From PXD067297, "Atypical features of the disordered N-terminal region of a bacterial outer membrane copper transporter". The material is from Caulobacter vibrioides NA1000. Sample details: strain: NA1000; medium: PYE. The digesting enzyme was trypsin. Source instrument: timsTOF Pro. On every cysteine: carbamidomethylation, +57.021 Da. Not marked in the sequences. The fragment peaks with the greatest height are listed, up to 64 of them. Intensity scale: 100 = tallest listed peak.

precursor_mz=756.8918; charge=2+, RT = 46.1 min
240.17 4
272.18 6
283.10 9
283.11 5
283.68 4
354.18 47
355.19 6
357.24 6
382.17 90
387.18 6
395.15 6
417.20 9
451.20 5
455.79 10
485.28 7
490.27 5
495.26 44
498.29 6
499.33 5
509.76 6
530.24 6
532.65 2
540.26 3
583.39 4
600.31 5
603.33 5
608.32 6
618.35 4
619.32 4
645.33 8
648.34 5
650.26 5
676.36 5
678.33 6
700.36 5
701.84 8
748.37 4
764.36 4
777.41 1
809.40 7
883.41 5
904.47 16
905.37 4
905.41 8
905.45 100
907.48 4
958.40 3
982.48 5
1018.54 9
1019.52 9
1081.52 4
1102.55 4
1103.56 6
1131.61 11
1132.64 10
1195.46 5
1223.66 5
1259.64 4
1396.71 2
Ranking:
1. GN(-nh3)GAVLLPYNIENR 35%
Neutral mass: 1511.769 Da
Marked peaks:
b4	283.11
a5	354.18
b5	382.17
b6	495.26
y8^2+	509.76
y5	645.33
prec-NH3^2+	748.37
y7	905.45
b10	982.48
y8	1018.54
y9	1131.61